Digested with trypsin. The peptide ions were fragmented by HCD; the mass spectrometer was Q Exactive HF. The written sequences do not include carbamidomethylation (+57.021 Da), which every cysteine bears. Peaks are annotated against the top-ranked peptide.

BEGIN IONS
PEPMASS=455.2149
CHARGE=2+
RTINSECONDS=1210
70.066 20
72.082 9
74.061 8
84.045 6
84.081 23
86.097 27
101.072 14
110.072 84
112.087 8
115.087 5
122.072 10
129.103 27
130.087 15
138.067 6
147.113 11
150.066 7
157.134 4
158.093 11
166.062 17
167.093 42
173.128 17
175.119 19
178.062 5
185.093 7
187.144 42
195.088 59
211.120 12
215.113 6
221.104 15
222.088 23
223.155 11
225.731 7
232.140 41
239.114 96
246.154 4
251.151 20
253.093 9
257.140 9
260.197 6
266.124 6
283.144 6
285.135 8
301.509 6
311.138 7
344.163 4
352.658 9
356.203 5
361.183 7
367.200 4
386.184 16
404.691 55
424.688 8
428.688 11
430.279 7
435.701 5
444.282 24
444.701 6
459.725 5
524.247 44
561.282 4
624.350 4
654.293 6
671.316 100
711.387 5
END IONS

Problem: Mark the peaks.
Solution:
ion	m/z
y1 +R	175.119
y2 +G	232.140
y3 +E	361.183
y4 +Y	524.247
y5 +F	671.316
y6 2+ +H	404.691
b2 +TH	239.114
b3 +F	386.184
y1-NH3	158.093
y2-NH3	215.113
y5-NH3	654.293
b2-H2O	221.104
b4-H2O 2+	266.124
a1	74.061
a2	211.120
HF-CO internal	257.140
FY-CO internal	283.144
HF internal	285.135
FY internal	311.138
imm. E-H2O	84.045
imm. H	110.072
imm. R-NH3	112.087

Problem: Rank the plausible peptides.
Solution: THFYEGR
Estimated probability: 0.99

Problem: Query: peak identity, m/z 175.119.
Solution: The ion y1 gives the peak at m/z 175.119; it corresponds to the last residue (R), charge 1+.

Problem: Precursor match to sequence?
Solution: A theoretical m/z of 455.2143 puts the error at +1.3 ppm.